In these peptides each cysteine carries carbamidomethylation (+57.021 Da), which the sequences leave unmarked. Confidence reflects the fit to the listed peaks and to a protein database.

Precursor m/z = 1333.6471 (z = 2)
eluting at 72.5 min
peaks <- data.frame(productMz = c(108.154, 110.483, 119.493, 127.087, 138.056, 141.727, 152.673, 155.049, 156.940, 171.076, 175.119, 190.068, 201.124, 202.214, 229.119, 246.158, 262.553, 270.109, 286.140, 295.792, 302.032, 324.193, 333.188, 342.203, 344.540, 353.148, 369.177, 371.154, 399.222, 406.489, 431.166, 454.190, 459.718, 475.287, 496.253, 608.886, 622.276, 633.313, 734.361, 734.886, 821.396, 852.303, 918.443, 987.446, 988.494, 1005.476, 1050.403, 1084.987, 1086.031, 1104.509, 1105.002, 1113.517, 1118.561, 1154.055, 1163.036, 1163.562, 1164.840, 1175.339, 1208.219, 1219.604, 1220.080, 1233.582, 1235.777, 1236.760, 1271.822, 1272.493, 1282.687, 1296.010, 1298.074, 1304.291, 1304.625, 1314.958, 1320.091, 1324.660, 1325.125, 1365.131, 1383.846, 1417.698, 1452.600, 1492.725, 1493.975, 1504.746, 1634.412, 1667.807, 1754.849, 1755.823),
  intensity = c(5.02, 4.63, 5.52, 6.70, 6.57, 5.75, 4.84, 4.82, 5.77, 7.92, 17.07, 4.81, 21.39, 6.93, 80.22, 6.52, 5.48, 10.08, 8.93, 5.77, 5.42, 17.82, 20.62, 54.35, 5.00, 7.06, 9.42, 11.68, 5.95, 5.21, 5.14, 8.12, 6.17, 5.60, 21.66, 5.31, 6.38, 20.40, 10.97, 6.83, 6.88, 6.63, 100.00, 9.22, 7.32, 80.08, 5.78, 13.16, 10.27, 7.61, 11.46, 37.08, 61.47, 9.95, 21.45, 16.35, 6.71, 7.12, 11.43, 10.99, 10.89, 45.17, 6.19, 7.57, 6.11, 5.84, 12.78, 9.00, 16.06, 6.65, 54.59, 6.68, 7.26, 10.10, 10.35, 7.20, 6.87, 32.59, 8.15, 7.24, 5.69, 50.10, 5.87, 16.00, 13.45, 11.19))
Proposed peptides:
* EVIVGPDTTSYSLADLSPSTHYSAR (confidence 99%)
Formula: C116H180N30O42
Monoisotopic mass: 2665.2871 Da
Precursor error: -2.8 ppm
Matched intensity: 68%
Bonds covered: 19 of 24
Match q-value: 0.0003
Protein match: Tenascin (Tnc, Q80YX1)
Taxon: Mus musculus
Measured neutral mass: 2665.280 Da
Assigned peaks: 175.119 [y1]; 201.124 [a2]; 229.119 [b2]; 246.158 [y2]; 270.109 [int GPD]; 286.140 [int PST]; 324.193 [b3-18]; 333.188 [y3]; 342.203 [b3]; 369.177 [int VGPD]; 371.154 [int GPDT]; 496.253 [y4]; 633.313 [y5]; 734.361 [y6]; 821.396 [y7]; 918.443 [y8]; 1005.476 [y9]; 1086.031 [b21(2+)]; 1104.509 [y21-18(2+)]; 1105.002 [y21-17(2+)]; 1113.517 [y21(2+)]; 1118.561 [y10]; 1154.055 [y22-18(2+)]; 1219.604 [y23(2+)]; 1233.582 [y11]; 1304.625 [y12]; 1324.660 [p-18(2+)]; 1325.125 [p-17(2+)]; 1417.698 [y13]; 1504.746 [y14]; 1667.807 [y15]; 1754.849 [y16]

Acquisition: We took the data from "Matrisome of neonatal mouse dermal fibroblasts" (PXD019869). Material from Mus musculus was analysed. Sample conditions: material: extracellular matrix deposited by neonatal dermal fibroblasts; genotype: wild type; extract: decellularized matrix, urea solubilized, deglycosylated, Lys-C/trypsin digest. Proteins were cut into peptides with trypsin. Measurements were performed with LTQ Orbitrap Velos as the instrument.